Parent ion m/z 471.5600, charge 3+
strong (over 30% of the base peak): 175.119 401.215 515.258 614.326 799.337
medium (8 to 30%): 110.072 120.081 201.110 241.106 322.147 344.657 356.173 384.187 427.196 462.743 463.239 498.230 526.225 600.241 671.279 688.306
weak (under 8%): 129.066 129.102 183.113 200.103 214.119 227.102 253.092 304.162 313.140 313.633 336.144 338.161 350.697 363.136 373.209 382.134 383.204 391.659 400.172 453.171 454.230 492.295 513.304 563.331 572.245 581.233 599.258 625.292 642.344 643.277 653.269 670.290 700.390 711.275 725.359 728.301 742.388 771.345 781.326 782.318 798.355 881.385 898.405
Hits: {"AFHN(+0.98)EAQVNPER": 0.99}
PTMs: deamidation on N4
Formula: C60H89N19O21
Calculated mass: 1411.6480 Da
Precursor error: +7.2 ppm
Intensity explained: 72%
Backbone bonds with an ion: 8 of 11
Protein match: T-complex protein 1 subunit alpha (TCP1, P17987)
Protein positions: 469-480
Taxon: Homo sapiens
Order taken from the database: A1-H3, N4-E5
Peak annotations: 110.072 = imm H | 120.081 = imm F | 175.119 = y_1 | 200.103 = internal-AQ | 201.110 = y_3 2+ | 214.119 = internal-VN | 227.102 = internal-PE | 253.092 = internal-HN(+0.98) | 304.162 = y_2 | 336.144 = b_6 2+ | 338.161 = b_3-H2O | 356.173 = b_3 | 382.134 = internal-HN(+0.98)E | 383.204 = y_3-H2O | 384.187 = y_3-NH3 | 391.659 = b_7-NH3 2+ | 400.172 = b_7 2+ | 401.215 = y_3 | 453.171 = internal-HN(+0.98)EA | 498.230 = y_4-NH3 | 515.258 = y_4 | 572.245 = a_5 | 600.241 = b_5 | 614.326 = y_5 | 653.269 = b_6-H2O | 671.279 = b_6 | 725.359 = y_6-NH3 | 742.388 = y_6 | 771.345 = a_7 | 781.326 = b_7-H2O | 782.318 = b_7-NH3 | 799.337 = b_7 | 881.385 = b_8-NH3 | 898.405 = b_8

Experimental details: The sample derives from Homo sapiens. Peptides were generated by digestion with trypsin. Peptide fragmentation: HCD.